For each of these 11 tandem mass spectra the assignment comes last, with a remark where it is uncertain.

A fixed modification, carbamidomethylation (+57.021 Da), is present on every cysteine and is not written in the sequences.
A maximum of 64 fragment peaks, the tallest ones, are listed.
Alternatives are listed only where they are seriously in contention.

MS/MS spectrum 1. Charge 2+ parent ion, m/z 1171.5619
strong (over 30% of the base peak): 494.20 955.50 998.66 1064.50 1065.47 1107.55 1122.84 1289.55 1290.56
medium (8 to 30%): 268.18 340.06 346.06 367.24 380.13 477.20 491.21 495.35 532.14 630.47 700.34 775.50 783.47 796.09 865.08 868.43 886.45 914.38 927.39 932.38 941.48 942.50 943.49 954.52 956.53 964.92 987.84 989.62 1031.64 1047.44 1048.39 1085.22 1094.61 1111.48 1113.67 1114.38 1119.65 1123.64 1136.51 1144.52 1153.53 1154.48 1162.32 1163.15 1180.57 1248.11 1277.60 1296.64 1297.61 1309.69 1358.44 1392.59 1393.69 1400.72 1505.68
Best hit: unassigned

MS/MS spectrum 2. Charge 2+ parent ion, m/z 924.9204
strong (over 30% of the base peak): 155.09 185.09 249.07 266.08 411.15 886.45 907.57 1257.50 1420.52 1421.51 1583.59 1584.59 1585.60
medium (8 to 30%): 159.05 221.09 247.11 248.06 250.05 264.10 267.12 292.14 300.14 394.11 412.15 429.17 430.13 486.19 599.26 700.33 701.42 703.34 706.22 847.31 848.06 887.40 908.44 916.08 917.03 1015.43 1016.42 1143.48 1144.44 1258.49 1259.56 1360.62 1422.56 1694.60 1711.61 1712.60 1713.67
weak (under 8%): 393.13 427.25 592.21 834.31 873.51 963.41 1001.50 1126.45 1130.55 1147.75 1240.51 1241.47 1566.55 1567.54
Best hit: HQYYNQEWTLWDR[Label:13C(6)15N(4)] 0.99
Precursor error: +0.4 ppm
Matched intensity: 68%
From protein: Ubiquitin-like modifier-activating enzyme 1 (UBA1, P22314)
What each peak is:
Imm-W 159.05
y1 185.09
b2-H2O 248.06
b2-NH3 249.07
b2 266.08
y2 300.14
b3-H2O 411.15
b3 429.17
b3 isotope 430.13
y3 486.19
b4 592.21
y4 599.26
y5 700.33
y5 isotope 701.42
b5 706.22
b6 834.31
y12-H2O++ 847.31
y6 886.45
y6 isotope 887.40
parent-H2O++ 916.08
b7 963.41
y7 1015.43
y7 isotope 1016.42
y8-NH3 1126.45
y8 1143.48
y8 isotope 1144.44
y9-NH3 1240.51
y9-NH3 isotope 1241.47
y9 1257.50
y9 isotope 1258.49
y10 1420.52
y11-NH3 1566.55
y11-NH3 isotope 1567.54
y11 1583.59
y11 isotope 1584.59
y12-NH3 1694.60
y12 1711.61
y12 isotope 1712.60

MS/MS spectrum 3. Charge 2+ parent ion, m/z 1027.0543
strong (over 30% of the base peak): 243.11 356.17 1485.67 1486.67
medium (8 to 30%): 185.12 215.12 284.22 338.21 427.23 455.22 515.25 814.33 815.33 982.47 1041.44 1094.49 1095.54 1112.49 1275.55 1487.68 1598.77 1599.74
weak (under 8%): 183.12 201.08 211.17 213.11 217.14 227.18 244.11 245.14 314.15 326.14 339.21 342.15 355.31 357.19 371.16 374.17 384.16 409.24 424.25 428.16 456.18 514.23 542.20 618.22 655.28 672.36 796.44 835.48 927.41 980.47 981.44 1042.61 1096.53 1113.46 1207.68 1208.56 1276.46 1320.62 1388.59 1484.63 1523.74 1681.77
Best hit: ELLVLPIYANLPSDMQAR[Label:13C(6)15N(4)] 0.99
Precursor error: -0.6 ppm
Matched intensity: 70%
From protein: Pre-mRNA-splicing factor ATP-dependent RNA helicase DHX16 (DHX16, O60231)
What each peak is:
y1 185.12
a2 215.12
b2 243.11
b3-H2O 338.21
b3 356.17
b3 isotope 357.19
y3 384.16
a4 427.23
b4 455.22
b4 isotope 456.18
y4 515.25
y7-H2O 796.44
y7 814.33
y7 isotope 815.33
y8 927.41
y9 1041.44
y9 isotope 1042.61
y10-H2O 1094.49
y10-NH3 1095.54
y10-NH3 isotope 1096.53
y10 1112.49
y10 isotope 1113.46
y11 1275.55
y11 isotope 1276.46
y12 1388.59
y13 1485.67
y13 isotope 1486.67
y14 1598.77
y14 isotope 1599.74

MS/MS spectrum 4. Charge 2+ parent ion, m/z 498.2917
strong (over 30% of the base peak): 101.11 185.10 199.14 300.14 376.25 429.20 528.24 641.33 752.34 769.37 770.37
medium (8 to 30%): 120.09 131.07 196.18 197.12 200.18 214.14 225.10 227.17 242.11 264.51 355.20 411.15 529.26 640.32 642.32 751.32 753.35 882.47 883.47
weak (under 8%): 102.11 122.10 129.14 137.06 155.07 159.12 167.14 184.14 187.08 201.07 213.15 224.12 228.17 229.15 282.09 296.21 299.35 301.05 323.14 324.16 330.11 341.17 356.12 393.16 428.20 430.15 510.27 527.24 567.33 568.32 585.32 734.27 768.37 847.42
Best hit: LLQLVEDR[Label:13C(6)15N(4)] 0.99
Precursor error: +0.2 ppm
Matched intensity: 71%
From protein: Probable ATP-dependent RNA helicase DDX5 (DDX5, P17844)
What each peak is:
y1-H2O 167.14
y1 185.10
a2 199.14
b2 227.17
y4++ 264.51
y2-H2O 282.09
y2 300.14
b3 355.20
b3 isotope 356.12
y3-H2O 411.15
y3 429.20
y3 isotope 430.15
y4-H2O 510.27
y4 528.24
y4 isotope 529.26
b5 567.33
y5 641.33
y5 isotope 642.32
y6-H2O 751.32
y6-NH3 752.34
y6-NH3 isotope 753.35
y6 769.37
y6 isotope 770.37
y7 882.47
y7 isotope 883.47

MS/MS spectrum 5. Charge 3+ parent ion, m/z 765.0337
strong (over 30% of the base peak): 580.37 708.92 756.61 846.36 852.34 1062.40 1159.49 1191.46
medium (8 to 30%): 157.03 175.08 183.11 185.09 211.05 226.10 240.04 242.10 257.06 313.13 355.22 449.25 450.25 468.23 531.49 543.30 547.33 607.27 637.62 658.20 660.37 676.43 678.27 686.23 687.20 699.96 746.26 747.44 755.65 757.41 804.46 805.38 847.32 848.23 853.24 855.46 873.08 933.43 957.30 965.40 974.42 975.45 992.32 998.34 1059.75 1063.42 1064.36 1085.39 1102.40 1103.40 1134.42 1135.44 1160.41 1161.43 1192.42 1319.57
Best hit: SSSSAEHPGASK[Label:13C(6)15N(2)]PPISSSSMTSR[Label:13C(6)15N(4)] 0.99
Precursor error: +0.9 ppm
Matched intensity: 42%
From protein: Microphthalmia-associated transcription factor (MITF, O75030)
What each peak is:
b2-H2O 157.03
b2 175.08
y1 185.09
y11++ 580.37
b13-H2O++ 607.27
a7 658.20
y6 678.27
b7 686.23
b7 isotope 687.20
y16++ 804.46
y8 852.34
y8 isotope 853.24
y17++ 873.08
y9 965.40
b11 998.34
y10 1062.40
y10 isotope 1063.42
y22++ 1103.40
b12 1134.42
b12 isotope 1135.44
y11 1159.49
y11 isotope 1160.41

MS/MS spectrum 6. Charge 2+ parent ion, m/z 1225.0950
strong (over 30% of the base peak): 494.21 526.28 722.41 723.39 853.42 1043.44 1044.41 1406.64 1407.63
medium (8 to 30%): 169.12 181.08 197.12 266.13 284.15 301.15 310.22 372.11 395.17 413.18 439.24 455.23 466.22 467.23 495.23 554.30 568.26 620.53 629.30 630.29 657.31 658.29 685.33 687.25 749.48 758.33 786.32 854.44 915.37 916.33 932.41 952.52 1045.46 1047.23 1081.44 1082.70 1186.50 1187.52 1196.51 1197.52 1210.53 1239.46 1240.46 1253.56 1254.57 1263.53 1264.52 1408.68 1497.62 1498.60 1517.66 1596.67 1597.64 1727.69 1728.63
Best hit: VWAHYEEQPVEEVMPVLEEK[Label:13C(6)15N(2)] 0.99
Precursor error: -0.3 ppm
Matched intensity: 63%
From protein: Staphylococcal nuclease domain-containing protein 1 (SND1, Q7KZF4)
What each peak is:
y2-H2O 266.13
y2 284.15
y3-H2O 395.17
y3 413.18
a4 466.22
b4 494.21
b4 isotope 495.23
y4 526.28
a5 629.30
b5 657.31
b5 isotope 658.29
y6 722.41
y6 isotope 723.39
b12++ 749.48
a6 758.33
b6 786.32
y7 853.42
y7 isotope 854.44
b7 915.37
b7 isotope 916.33
y8 952.52
b8 1043.44
b8 isotope 1044.41
y17++ 1047.23
y9 1081.44
y18++ 1082.70
y10 1210.53
b10 1239.46
y12 1406.64
y12 isotope 1407.63
b12 1497.62
b13 1596.67
b14 1727.69

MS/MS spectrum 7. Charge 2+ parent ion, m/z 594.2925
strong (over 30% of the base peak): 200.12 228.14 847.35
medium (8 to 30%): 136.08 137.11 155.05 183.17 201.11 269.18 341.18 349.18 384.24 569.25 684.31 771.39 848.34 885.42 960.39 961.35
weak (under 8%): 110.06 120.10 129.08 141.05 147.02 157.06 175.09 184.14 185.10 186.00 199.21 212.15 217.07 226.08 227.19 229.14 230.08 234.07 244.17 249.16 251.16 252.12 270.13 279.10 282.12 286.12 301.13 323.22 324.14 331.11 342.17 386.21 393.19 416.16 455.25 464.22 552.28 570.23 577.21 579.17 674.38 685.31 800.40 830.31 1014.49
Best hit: NLIYDNADNK[Label:13C(6)15N(2)] 0.99
Precursor error: -0.4 ppm
Matched intensity: 62%
From protein: Plakophilin-3 (PKP3, Q9Y446)
What each peak is:
Imm-Y 136.08
y1-H2O 137.11
y1 155.05
a2 200.12
b2 228.14
y2-H2O 251.16
y2-NH3 252.12
y2 269.18
b3-H2O 323.22
b3 341.18
y3 384.24
y4 455.25
y5-NH3 552.28
y5 569.25
y5 isotope 570.23
y6 684.31
y6 isotope 685.31
y7-NH3 830.31
y7 847.35
y7 isotope 848.34
y8 960.39
y8 isotope 961.35

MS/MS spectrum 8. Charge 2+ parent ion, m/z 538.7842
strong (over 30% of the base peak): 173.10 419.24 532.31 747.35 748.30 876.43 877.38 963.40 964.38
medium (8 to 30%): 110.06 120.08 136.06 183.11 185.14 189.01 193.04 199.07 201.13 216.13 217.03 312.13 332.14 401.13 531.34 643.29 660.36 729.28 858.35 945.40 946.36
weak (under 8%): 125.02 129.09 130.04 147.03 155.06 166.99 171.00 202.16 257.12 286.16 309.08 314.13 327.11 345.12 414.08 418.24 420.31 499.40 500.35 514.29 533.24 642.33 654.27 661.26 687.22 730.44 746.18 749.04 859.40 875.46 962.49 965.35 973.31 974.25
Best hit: LSESQLSFR[Label:13C(6)15N(4)] 0.99
Precursor error: +0.1 ppm
Matched intensity: 74%
From protein: RNA-binding protein 14 (RBM14, Q96PK6)
What each peak is:
Imm-F 120.08
a2 173.10
b2-H2O 183.11
y1 185.14
b2 201.13
b3-H2O 312.13
y2-H2O 314.13
y2 332.14
y3-H2O 401.13
y3 419.24
y3 isotope 420.31
y4-H2O 514.29
y4 532.31
y4 isotope 533.24
y5-H2O 642.33
y5-NH3 643.29
y5 660.36
y5 isotope 661.26
y6 747.35
y6 isotope 748.30
y7-H2O 858.35
b8-NH3 875.46
y7 876.43
y7 isotope 877.38
y8-H2O 945.40
y8-H2O isotope 946.36
y8 963.40
y8 isotope 964.38

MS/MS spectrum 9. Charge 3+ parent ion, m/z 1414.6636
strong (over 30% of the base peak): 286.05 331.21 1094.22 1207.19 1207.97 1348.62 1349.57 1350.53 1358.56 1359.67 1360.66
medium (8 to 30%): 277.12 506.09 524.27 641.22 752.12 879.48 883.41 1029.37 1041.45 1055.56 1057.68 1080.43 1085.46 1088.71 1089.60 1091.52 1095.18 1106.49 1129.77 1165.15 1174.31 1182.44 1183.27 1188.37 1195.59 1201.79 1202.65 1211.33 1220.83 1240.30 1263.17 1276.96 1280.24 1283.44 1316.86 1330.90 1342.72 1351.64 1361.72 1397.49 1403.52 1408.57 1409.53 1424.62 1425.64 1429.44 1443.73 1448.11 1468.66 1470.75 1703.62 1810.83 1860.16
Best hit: unidentified

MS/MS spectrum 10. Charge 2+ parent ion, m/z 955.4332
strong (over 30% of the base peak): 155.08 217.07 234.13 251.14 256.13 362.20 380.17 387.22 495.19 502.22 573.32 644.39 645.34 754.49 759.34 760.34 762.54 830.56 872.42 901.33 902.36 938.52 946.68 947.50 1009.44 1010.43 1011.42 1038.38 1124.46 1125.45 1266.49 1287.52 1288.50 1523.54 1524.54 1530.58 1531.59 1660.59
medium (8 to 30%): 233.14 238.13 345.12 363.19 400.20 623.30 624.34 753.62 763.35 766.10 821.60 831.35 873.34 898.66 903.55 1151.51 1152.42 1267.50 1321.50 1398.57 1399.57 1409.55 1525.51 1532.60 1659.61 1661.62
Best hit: NK[Label:13C(6)15N(2)]EDQYDHLDAADMTK[Label:13C(6)15N(2)] 0.99
Precursor error: +1.3 ppm
Matched intensity: 69%
From protein: Heat shock 70 kDa protein 4 (HSPA4, P34932)
What each peak is:
y1 155.08
b2-H2O 233.14
b2-NH3 234.13
y2-H2O 238.13
b2 251.14
y2 256.13
b3-H2O 362.20
b3 380.17
y3 387.22
b4 495.19
y4 502.22
y5 573.32
b5 623.30
y6 or y11++ 644.39
y7 759.34
y7 isotope 760.34
b13++ 762.54
y13++ 766.10
y14++ 830.56
y8 872.42
y15++ 898.66
b7 901.33
b7 isotope 902.36
parent-H2O++ 946.68
y9 1009.44
b8 1038.38
y10 1124.46
y10 isotope 1125.45
b9 1151.51
b9 isotope 1152.42
b10 1266.49
b10 isotope 1267.50
y11 1287.52
y11 isotope 1288.50
y12-NH3 1398.57
y12-NH3 isotope 1399.57
b13 1523.54
y13 1530.58
y14 1659.61

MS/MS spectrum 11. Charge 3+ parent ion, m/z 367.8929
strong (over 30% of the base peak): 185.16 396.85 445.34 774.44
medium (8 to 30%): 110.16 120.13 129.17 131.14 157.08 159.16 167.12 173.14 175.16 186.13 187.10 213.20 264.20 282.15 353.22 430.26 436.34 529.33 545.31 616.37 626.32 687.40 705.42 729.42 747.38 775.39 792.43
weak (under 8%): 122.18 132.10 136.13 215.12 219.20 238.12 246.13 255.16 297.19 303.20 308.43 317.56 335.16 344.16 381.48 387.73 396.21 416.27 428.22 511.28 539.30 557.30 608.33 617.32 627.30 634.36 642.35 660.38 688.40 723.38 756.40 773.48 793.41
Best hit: LVPSASVR[Label:13C(6)15N(4)]PR[Label:13C(6)15N(4)] 0.99
Precursor error: -0.0 ppm
Matched intensity: 51%
From protein: Alanine--tRNA ligase, mitochondrial (AARS2, Q5JTZ9)
What each peak is:
y1-H2O 167.12
y1 or a2 185.16
b2 213.20
y2 282.15
y6++ 353.22
y7++ 396.85
y3-H2O 430.26
y8-H2O++ 436.34
y8++ 445.34
y4-H2O 529.33
y5-H2O 616.37
y5 634.36
y6-H2O 687.40
y6 705.42
y7 792.43
y7 isotope 793.41

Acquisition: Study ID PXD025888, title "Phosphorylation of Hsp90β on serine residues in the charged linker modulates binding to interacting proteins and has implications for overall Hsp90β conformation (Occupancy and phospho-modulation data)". Taxon: Homo sapiens. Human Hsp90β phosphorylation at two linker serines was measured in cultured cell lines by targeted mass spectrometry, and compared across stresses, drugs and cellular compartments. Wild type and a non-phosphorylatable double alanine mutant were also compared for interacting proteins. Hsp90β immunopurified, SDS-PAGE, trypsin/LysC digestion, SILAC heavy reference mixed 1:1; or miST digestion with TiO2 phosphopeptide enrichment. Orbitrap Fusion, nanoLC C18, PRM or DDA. The instrument in this experiment was Orbitrap Fusion. Fragment tolerance: 0.5 m/z.